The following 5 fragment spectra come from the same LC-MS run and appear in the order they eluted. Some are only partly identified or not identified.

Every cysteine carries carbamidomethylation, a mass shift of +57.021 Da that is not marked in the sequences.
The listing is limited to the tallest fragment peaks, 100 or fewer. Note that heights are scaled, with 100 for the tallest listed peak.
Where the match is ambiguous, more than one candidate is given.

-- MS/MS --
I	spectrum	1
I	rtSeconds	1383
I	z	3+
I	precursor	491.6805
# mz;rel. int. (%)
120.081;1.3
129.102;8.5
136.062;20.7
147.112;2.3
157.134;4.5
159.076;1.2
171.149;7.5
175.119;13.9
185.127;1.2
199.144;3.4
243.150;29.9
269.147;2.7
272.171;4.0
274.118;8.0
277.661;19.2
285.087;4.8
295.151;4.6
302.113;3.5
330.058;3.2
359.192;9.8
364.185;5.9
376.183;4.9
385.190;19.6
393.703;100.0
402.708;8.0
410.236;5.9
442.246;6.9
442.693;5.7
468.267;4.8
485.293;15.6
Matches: unassigned

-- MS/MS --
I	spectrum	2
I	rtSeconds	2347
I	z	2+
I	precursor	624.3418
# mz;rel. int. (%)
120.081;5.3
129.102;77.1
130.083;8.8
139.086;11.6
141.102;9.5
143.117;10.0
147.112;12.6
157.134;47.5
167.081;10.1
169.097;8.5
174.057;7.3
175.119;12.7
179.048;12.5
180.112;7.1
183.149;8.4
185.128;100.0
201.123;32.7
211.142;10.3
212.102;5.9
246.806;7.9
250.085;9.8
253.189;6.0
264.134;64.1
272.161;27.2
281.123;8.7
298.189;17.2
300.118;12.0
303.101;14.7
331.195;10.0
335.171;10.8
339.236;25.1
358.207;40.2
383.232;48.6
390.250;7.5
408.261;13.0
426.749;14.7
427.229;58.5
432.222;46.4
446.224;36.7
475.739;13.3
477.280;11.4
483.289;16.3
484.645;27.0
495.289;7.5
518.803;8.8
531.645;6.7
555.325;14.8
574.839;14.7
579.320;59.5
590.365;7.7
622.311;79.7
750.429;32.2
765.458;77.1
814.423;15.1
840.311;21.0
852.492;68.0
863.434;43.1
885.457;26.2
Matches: unknown

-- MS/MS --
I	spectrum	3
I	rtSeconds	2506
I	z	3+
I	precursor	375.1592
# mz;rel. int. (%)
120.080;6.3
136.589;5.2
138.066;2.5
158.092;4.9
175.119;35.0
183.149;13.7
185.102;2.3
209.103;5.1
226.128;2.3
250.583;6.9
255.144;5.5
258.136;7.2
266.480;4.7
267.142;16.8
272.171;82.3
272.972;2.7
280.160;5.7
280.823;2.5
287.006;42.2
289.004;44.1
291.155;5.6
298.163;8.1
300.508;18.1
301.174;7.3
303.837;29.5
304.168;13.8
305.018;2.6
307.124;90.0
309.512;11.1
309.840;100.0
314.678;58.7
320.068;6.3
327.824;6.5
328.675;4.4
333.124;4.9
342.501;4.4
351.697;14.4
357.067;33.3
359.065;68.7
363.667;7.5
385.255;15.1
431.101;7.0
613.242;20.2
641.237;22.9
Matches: no confident match

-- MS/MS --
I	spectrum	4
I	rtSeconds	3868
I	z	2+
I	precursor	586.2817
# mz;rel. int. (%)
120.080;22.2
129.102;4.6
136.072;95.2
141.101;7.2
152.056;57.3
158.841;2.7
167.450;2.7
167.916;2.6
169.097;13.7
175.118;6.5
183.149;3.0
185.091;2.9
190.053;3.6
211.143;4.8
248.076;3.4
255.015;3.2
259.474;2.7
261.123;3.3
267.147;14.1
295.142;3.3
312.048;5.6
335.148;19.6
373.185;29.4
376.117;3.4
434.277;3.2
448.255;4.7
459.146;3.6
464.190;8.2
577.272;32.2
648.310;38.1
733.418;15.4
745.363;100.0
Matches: not identified

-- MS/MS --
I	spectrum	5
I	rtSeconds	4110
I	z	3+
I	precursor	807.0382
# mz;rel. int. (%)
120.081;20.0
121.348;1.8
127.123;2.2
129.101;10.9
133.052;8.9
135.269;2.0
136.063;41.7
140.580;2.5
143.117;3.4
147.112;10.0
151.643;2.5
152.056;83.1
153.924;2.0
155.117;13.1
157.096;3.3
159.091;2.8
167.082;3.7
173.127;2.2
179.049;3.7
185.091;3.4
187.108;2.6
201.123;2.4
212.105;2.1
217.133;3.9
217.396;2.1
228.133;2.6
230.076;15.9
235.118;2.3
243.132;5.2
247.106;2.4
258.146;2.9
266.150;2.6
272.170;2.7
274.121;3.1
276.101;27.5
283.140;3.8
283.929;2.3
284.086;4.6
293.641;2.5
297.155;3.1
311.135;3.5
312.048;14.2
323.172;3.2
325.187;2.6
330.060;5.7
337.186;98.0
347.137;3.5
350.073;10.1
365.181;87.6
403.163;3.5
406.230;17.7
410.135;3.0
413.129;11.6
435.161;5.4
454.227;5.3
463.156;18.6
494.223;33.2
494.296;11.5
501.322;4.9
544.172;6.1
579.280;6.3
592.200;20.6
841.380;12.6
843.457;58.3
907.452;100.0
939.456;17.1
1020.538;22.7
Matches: no reliable match

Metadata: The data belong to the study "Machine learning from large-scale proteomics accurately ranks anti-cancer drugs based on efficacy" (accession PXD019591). Organism(s): Homo sapiens. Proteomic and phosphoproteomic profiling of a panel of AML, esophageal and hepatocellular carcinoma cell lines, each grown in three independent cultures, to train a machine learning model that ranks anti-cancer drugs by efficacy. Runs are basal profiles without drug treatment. Sample details: material: cancer cell line. Proteins were proteolysed with trypsin. The experiment used Q Exactive Plus as its mass spectrometer.